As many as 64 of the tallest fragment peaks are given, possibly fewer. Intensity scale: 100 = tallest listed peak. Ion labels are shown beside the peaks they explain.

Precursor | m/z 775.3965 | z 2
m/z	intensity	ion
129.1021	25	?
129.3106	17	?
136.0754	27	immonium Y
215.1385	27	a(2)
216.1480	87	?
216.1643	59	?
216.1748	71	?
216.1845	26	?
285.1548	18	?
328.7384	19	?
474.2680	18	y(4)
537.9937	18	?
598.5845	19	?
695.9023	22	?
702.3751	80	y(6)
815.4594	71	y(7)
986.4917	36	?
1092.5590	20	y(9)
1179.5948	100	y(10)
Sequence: EIQSNYIVEGELR (90%)
Elemental formula: C67H108N18O24 | Theoretical neutral mass: 1548.7784 Da | Precursor mass error: +0.0 ppm | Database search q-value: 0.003 | From protein: Small ribosomal subunit protein uS13 (rpsM, B9L6U0) | Protein positions: 59-71

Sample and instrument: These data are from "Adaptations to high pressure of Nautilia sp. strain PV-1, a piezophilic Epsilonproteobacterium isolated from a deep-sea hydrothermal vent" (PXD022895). The origin of the sample is Nautilia sp. PV-1. Conditions of this sample: strain: PV-1; material: cells; genome: NZ_CP026530. The enzyme used for digestion was trypsin. Tandem mass spectra were obtained on Q Exactive HF.